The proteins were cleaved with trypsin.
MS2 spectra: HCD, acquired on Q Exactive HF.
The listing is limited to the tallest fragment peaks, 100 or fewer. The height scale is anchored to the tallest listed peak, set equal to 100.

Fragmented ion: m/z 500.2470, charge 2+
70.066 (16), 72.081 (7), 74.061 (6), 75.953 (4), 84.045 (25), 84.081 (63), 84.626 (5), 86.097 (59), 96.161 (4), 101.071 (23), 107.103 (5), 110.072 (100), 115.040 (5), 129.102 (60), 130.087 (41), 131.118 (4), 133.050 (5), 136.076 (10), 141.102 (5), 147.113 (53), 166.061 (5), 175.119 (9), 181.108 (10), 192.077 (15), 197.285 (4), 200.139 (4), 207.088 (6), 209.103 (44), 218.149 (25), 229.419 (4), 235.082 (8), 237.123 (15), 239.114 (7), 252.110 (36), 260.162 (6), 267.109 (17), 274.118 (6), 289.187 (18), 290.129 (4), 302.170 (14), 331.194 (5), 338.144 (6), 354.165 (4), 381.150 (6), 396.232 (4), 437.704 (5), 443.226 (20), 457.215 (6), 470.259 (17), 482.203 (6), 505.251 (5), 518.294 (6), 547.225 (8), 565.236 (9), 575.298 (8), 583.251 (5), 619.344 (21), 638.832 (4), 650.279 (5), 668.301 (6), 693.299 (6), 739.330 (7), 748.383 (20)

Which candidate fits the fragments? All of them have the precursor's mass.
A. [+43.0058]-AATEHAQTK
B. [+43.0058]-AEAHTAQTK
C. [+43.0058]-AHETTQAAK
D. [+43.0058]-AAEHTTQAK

Chosen: C ([+43.0058]-AHETTQAAK).

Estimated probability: 90%
What each peak is: T immonium 74.061, E-H2O immonium 84.045, K-NH3 immonium 84.081, Q immonium 101.071, H immonium 110.072, y_1-H2O+ 129.102, y_1-NH3+ 130.087, y_1+ 147.113, y_2-H2O+ 200.139, y_2+ 218.149, b_2+ 252.110, y_3+ 289.187, b_3+ 381.150, y_8++ 443.226, b_4+ 482.203, y_5+ 518.294, b_5-H2O+ 565.236, b_5+ 583.251, y_6+ 619.344, b_6-H2O+ 693.299, y_7+ 748.383